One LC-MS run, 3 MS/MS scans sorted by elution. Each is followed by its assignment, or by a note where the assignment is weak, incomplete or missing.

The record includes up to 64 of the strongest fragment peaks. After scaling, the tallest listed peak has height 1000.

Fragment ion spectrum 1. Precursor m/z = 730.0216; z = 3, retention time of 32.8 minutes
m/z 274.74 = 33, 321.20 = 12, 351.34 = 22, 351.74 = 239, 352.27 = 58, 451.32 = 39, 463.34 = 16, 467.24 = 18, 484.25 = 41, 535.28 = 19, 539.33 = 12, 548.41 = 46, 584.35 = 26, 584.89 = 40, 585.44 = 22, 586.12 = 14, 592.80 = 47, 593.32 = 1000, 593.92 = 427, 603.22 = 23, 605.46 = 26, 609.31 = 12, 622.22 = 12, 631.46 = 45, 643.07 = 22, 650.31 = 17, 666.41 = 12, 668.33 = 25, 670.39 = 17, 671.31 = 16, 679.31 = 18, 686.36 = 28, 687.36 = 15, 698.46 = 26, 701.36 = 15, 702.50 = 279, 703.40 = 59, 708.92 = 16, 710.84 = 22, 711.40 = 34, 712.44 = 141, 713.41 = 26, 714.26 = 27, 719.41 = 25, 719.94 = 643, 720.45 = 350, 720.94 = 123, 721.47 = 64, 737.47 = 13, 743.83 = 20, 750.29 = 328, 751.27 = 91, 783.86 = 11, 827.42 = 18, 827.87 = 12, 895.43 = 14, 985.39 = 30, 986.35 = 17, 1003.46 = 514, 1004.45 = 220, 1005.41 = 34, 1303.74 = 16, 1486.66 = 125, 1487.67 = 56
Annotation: 451.32 = y1+ +K(+304.21), 548.41 = y2+ +P, 274.74 = y2++, 605.46 = y3+ +G, 702.50 = y4+ +P, 351.74 = y4++, 593.32 = y10++, 643.07 = y11++ +V, 719.94 = y13++ +PG, 622.22 = b5+, 750.29 = b7+ +GA, 1003.46 = b10+ +PGV, 1486.66 = b16+, 584.35 = y10-H2O++, 985.39 = b10-H2O+, 703.40 = y4+ isotope, 751.27 = b7+ isotope, 986.35 = b10-H2O+ isotope, 1004.45 = b10+ isotope, 1487.67 = b16+ isotope
Candidate sequences:
  M(+15.99)EEESGAPGVPSGNGAPGPK(+304.21)	secure, 99%

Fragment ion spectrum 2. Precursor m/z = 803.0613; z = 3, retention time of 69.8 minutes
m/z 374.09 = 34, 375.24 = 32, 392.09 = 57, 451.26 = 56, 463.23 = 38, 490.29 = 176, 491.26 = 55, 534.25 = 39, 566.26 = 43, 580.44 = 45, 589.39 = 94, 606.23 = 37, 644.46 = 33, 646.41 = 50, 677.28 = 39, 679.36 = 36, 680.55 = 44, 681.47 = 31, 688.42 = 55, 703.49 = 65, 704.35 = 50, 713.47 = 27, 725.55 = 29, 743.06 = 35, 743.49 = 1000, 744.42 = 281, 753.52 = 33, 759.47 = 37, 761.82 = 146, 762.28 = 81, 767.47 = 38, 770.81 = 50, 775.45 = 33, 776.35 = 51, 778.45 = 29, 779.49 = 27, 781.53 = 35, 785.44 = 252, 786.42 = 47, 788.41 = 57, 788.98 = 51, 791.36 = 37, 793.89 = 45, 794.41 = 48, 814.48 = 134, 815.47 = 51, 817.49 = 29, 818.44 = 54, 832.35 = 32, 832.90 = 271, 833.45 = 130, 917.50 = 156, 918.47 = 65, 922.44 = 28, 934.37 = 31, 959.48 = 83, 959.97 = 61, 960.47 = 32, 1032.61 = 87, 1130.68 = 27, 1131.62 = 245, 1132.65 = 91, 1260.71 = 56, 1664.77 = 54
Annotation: 743.49 = y7+, 814.48 = y8+ +A, 688.42 = y13++, 703.49 = b5+, 818.44 = b6+ +D, 917.50 = b7+ +V, 1032.61 = b8+ +N(+0.98), 1131.62 = b9+ +V, 1260.71 = b10+ +E, 761.82 = b12++ +M(+15.99)D, 1664.77 = b14+ +AA, 832.90 = b14++, 679.36 = y13-H2O++, 788.41 = b13-H2O++, 490.29 = y4+ or b2+, 589.39 = y5+ or b3+, 959.48 = y19++ or b17++, 744.42 = y7+ isotope, 815.47 = y8+ isotope, 918.47 = b7+ isotope, 1132.65 = b9+ isotope
Candidate sequences:
  (+304.21)-GQVGGDVN(+0.98)VEM(+15.99)DAAPGVDLSR	favoured, 80%
  (+304.21)-GQ(+0.98)VGGDVNVEM(+15.99)DAAPGVDLSR	outside chance, 15%

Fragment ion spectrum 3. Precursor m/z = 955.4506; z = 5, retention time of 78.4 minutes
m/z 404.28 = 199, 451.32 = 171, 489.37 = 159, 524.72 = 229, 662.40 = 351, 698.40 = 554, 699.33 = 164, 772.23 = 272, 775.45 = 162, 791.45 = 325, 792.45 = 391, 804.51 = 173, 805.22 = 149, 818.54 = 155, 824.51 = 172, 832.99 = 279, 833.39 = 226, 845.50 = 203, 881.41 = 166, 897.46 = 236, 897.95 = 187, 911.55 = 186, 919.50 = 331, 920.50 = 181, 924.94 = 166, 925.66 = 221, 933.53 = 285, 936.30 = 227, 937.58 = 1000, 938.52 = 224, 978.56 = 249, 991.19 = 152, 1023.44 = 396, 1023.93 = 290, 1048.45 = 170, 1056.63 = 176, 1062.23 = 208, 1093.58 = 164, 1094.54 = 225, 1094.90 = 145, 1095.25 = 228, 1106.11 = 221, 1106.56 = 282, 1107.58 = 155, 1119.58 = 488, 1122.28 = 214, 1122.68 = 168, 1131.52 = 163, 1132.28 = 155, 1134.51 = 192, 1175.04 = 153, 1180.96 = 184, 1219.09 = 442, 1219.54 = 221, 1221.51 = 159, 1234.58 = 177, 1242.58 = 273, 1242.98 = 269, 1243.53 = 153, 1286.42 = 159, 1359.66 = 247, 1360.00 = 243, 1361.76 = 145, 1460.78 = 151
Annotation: 698.40 = y6+, 845.50 = y7+ +F, 897.46 = y13++, 1023.44 = y21+++, 1094.90 = y23+++ +DV, 1219.09 = y26+++ +DEE, 404.28 = b1+ +(+304.21)-V, 662.40 = b3+ +EE, 791.45 = b4+ +E, 919.50 = b5+ +Q, 1048.45 = b6+ +E, 1119.58 = b7+ +A, 1234.58 = b8+ +D, 937.58 = b13++, 804.51 = y11++ or b11++, 699.33 = y6+ isotope, 920.50 = b5+ isotope
Candidate sequences:
  (+304.21)-VEEEQEADEEDVS(+79.97)EEEAESK(+304.21)EGTNK(+304.21)DFPQNAIR	uncertain, 40%
  (+304.21)-VEEEQEADEEDVSEEEAES(+79.97)K(+304.21)EGTNK(+304.21)DFPQNAIR	outside chance, 35%
  (+304.21)-VEEEQEADEEDVSEEEAESK(+304.21)EGT(+79.97)NK(+304.21)DFPQNAIR	outside chance, 10%
  none of these	outside chance, 15%

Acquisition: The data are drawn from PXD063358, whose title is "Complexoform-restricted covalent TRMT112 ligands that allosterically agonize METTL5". This sample is of Homo sapiens origin. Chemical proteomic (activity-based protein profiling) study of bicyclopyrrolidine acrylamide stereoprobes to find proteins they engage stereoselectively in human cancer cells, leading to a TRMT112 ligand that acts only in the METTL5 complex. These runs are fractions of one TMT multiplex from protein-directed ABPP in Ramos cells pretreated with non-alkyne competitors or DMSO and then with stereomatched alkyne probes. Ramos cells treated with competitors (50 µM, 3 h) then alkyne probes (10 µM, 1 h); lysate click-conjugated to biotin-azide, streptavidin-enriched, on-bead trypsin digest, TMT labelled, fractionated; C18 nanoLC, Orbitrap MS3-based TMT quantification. The peptides result from digestion with trypsin. Precursors were fragmented using CID. Expect fragment mass errors of up to 0.5 m/z.